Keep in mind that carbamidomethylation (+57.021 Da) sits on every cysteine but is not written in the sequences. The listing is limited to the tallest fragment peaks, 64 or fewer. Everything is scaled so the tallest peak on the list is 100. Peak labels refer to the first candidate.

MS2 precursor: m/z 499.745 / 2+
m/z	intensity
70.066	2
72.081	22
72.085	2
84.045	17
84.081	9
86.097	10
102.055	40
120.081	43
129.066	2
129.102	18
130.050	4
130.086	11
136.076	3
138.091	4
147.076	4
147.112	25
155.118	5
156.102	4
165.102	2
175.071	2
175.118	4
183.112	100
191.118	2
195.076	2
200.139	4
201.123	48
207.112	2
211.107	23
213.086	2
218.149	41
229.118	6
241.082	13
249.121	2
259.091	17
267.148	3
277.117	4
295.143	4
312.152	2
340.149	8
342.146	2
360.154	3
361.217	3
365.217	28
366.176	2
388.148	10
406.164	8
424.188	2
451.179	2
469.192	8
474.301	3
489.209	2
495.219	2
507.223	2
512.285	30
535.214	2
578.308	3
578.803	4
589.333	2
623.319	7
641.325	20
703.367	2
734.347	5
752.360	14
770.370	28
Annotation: 147.112 [y1], 218.149 [y2], 365.217 [y3], 512.285 [y4], 641.325 [y5], 770.370 [y6], 229.118 [b2], 129.102 [y1-H2O], 130.086 [y1-NH3], 200.139 [y2-H2O], 623.319 [y5-H2O], 752.360 [y6-H2O], 211.107 [b2-H2O], 340.149 [b3-H2O], 469.192 [b4-H2O], 102.055 [a1], 201.123 [a2], 241.082 [int. EE-H2O], 249.121 [int. EF-CO], 259.091 [int. EE], 267.148 [int. FF-CO], 277.117 [int. EF], 295.143 [int. FF], 424.188 [int. EFF], 495.219 [int. EFFA], 72.081 [Imm-V], 84.045 [Imm-E-H2O], 84.081 [Imm-K-NH3], 120.081 [Imm-F]
Best candidate: EVEEFFAK
Posterior probability: 99%
Other candidates: -
PTMs: none | Chemical formula: C47H67N9O15 | Theoretical neutral mass: 997.4757 Da | Bonds covered: 6 of 7 | Neutral mass: 997.475 Da

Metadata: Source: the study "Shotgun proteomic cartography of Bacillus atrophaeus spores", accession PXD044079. Sample from Bacillus atrophaeus ATCC 9372. Experimental condition: strain: ATCC 9372; material: spores; extract: SDS-PAGE single band, trypsin digest. Enzyme used for proteolysis: trypsin. Instrument = Q Exactive HF.